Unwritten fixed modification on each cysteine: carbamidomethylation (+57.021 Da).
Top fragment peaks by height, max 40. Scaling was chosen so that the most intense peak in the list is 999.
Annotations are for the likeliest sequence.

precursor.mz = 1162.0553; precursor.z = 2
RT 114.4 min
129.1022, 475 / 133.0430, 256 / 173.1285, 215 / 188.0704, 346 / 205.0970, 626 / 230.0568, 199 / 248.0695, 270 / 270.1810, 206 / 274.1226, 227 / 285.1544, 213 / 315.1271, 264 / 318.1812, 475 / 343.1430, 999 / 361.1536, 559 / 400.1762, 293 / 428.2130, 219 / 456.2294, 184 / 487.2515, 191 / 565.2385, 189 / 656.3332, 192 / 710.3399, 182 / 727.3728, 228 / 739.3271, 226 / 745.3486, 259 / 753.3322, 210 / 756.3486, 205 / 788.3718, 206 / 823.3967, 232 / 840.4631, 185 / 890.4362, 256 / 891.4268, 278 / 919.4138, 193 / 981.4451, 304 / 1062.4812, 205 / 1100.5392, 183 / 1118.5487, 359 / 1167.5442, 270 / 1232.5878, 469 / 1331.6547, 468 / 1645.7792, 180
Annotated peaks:
* 129.1022 = a2
* 133.0430 = imm. C(cam)
* 205.0970 = y1
* 270.1810 = b3
* 285.1544 = int(IGN)
* 315.1271 = int(GGEA)
* 318.1812 = y2
* 343.1430 = int(LCS-H2O)
* 361.1536 = int(LCS)
* 565.2385 = y4
* 739.3271 = b8-NH3
* 756.3486 = b8
* 823.3967 = b17++
* 919.4138 = b9
* 1100.5392 = b11-H2O
* 1118.5487 = b11
* 1232.5878 = b12
* 1331.6547 = b13
* 1645.7792 = b17
Peptide matches: {"GVIGNDEAYKANVGGEALCSIW": "90%"}
Chemical formula: C101H155N27O34S
Precursor error: +0.4 ppm
Bonds covered: 10 of 21
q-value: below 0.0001
Organism: Helicobacter cinaedi
Observed mass: 2322.096 Da

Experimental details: Biological source: Helicobacter cinaedi CCUG 18818 = ATCC BAA-847. Conditions of this sample: strain: ATCC BAA-847. enzyme=trypsin. Instrument = Q Exactive HF.